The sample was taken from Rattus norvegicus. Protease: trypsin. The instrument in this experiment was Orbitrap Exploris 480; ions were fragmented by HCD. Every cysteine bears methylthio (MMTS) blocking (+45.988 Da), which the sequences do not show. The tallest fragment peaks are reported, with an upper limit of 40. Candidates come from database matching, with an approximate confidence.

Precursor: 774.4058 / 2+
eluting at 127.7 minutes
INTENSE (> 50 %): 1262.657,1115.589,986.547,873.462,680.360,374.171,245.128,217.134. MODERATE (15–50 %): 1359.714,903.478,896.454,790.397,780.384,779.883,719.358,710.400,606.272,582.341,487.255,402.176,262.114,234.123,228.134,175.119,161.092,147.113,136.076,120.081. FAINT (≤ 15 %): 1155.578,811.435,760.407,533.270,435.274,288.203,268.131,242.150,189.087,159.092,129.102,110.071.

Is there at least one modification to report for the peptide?
No, there is none to report.

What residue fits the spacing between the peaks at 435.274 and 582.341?
A gap of 147.067 fits phenylalanine (F), residue mass 147.068.

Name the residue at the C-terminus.
R, arginine.

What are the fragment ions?
y1 +R: 175.119
y2 +I: 288.203
y3 +F: 435.274
y4 +F: 582.341
y5 +Q: 710.400
y6 +Y: 873.462
y7 +L: 986.547
y8 +E: 1115.589
y9 +F: 1262.657
y10 +P: 1359.714
y10++: 680.360
b2 +TS: 189.087
b3-H2O: 268.131
a2: 161.092
int. PF-CO: 217.134
int. PF: 245.128
int. PFE: 374.171
int. PFEL: 487.255
immonium F: 120.081
immonium Y: 136.076

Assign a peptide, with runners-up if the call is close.
* TSPFELYQFFIR 0.90
Probably co-isolated: NFSAIINPPQACILAIGASEDK [z=3] - y1 147.113, b5 533.270, y6 606.272, y7 719.358, y8 790.397, y9 903.478